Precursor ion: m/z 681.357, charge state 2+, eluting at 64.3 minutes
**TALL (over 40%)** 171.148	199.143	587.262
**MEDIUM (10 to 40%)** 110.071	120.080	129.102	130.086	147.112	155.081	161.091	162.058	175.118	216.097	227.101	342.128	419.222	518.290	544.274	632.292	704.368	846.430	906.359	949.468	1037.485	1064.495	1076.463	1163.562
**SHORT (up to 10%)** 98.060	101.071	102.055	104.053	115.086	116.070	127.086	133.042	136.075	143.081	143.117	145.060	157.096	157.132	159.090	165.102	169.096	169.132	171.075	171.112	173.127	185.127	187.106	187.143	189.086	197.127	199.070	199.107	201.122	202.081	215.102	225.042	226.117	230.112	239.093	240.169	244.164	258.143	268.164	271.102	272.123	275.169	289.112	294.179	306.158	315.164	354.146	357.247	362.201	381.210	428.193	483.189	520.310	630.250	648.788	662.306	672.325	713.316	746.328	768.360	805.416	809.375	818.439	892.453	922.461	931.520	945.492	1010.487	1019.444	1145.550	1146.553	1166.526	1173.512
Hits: {"VVVDGSTWVGSGAK": "99%"}
PTMs: none | Explained intensity: 44% | Bonds covered: 11 of 13 | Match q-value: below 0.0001 | Organism: Sparus aurata | Measured neutral mass: 1360.699 Da
Peak assignments: 147.112 is y1 +K, 275.169 is y3 +GA, 362.201 is y4 +S, 419.222 is y5 +G, 518.290 is y6 +V, 704.368 is y7 +W, 805.416 is y8 +T, 892.453 is y9 +S, 949.468 is y10 +G, 1064.495 is y11 +D, 1163.562 is y12 +V, 199.143 is b2 +VV, 129.102 is y1-18, 130.086 is y1-17, 201.122 is y2-17, 258.143 is y3-17, 1145.550 is y12-18, 171.148 is a2, 202.081 is int GSG, 216.097 is int SGA, 272.123 is int VDG, 159.090 is immonium W, 1146.553 is y12-18+i

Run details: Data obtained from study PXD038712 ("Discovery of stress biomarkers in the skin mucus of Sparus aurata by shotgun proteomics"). The specimen is from Sparus aurata. Sample conditions: material: skin mucus; treatment: hypoxia. Protease: trypsin. MS used: Q Exactive.